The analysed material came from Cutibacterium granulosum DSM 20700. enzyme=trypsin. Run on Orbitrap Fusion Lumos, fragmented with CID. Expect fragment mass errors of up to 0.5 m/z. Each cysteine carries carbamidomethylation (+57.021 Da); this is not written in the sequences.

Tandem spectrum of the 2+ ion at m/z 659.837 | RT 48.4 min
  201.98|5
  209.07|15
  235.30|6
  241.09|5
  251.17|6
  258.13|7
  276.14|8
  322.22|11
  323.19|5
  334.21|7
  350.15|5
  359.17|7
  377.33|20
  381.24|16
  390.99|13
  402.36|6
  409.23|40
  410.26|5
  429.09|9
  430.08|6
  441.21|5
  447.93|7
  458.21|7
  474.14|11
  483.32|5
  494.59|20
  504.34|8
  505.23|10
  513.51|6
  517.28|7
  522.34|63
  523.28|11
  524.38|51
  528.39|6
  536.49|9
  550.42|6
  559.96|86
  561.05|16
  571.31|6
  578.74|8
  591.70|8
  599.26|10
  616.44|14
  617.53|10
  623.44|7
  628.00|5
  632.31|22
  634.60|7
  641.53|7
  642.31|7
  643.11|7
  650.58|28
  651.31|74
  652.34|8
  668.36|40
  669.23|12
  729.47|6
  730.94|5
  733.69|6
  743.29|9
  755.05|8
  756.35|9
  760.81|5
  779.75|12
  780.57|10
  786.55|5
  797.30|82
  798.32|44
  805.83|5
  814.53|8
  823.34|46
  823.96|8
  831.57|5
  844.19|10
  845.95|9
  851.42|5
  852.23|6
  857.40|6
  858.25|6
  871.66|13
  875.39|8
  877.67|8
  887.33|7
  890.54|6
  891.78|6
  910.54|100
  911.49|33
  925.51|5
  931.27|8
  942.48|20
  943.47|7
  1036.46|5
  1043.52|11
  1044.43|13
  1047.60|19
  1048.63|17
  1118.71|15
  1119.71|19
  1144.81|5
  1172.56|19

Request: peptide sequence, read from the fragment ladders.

The 2+ precursor ion, m/z 659.837, has neutral mass 1317.659 Da.

Series: y; read from: C-terminus; start: water plus a proton (19.018):
y2 276.14: +257.12 = a gap consistent with A + W, or C(+57.02) + P, or E + K/Q, or R + T
y3 377.33: +101.19 = T
y4 505.23: +127.90 = K/Q
y5 668.36: +163.13 = Y
y6 797.30: +128.94 = E
y7 910.54: +113.24 = L/I
y8 1047.60: +137.06 = H
y9 1118.71: +71.11 = A
Step from the final y ion to the whole peptide (MH+): 199.96 = a gap consistent with A + E, or L/I + S, or T + V

From the N-terminus, the b series, with one proton (1.007) as its origin:
b(n) 409.23: +408.22 = an unresolved gap
b(n) 522.34: +113.11 = L/I
b(n) 814.53: +292.19 = a gap consistent with E + Y
b(n) 942.48: +127.95 = K/Q
b(n) 1043.52: +101.04 = T
b(n) 1172.56: +129.04 = E
From the last b ion up to MH+ less water: 128.10 = K/Q

Result: [199.96 Da]AHLEY(K/Q)TE(K/Q), incomplete where a mass is shown. Any L could be I.

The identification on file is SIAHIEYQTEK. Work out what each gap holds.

199.96 = SI (calculated 200.116)
Total: 1317.656 Da calculated, 1317.659 Da from the precursor.

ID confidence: 0.99
Fragment annotation: y2-H2O+ (258.13); y2+ (276.14); y3-H2O+ (359.17); y3+ (377.33); a4+ (381.24); b4+ (409.23); b4+ iso1 (410.26); b5-H2O+ (504.34); y4+ (505.23); b5+ (522.34); b5+ iso1 (523.28); y8++ (524.38); y9++ (559.96); y10++ (616.44); y5+ (668.36); y5+ iso1 (669.23); y6+ (797.30); y6+ iso1 (798.32); b7+ (814.53); y7+ (910.54); y7+ iso1 (911.49); b8-NH3+ (925.51); b8+ (942.48); b8+ iso1 (943.47); b9+ (1043.52); y8+ (1047.60); y9+ (1118.71); b10+ (1172.56)